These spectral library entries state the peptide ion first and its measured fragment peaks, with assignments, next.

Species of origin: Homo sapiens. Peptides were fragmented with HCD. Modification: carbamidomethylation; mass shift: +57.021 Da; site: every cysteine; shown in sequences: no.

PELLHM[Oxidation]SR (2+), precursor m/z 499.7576
120.0804 0.20
129.1019 0.07
136.0749 0.08
175.1183 0.07 y(1)
199.1076 0.52 a(2)
199.1785 0.04
201.1232 0.30
213.9914 0.21
227.1020 1.00 b(2)
229.1185 0.05
231.0185 0.07
232.0022 0.20
241.6259 0.05
241.9975 0.04
244.1646 0.08
255.0188 0.34
256.9979 0.05
262.1505 0.08 y(2)
273.0286 0.64
274.0117 0.17
284.0081 0.36
300.1536 0.05
340.1862 0.75 b(3)
345.1843 0.08 y(3)-CH4SO
350.9756 0.14
354.7074 0.04 y(6)-CH4SO 2+
364.9375 0.27
386.7081 0.16 y(6) 2+
394.9380 0.05
396.9106 0.32
409.1857 0.15 y(3)
416.9689 0.07
425.2727 0.06 a(4)
434.9811 0.08
442.2239 0.08 y(7)-H2O 2+
449.7490 0.05
450.2464 0.05
451.2292 0.16 y(7) 2+
453.2661 0.04 b(4)
453.9732 0.06
454.9801 0.07
455.9688 0.26
458.7495 0.05
465.9604 0.06
467.7581 0.62 precursor-CH4SO 2+
471.9844 0.07
481.7452 0.05
481.8170 0.05
482.2451 0.65 y(4)-CH4SO
490.7523 0.06 precursor-H2O 2+
495.8314 0.16
496.9919 0.53
507.9737 0.06
546.2440 0.65 y(4)
562.3315 0.06 a(5)
590.3239 0.07 b(5)
595.3307 0.40 y(5)-CH4SO
657.4045 0.04
659.3261 0.39 y(5)
708.4117 0.51 y(6)-CH4SO
769.4740 0.07
772.4062 0.52 y(6)
837.4556 0.22 y(7)-CH4SO
901.4470 0.22 y(7)
Probability: 0.99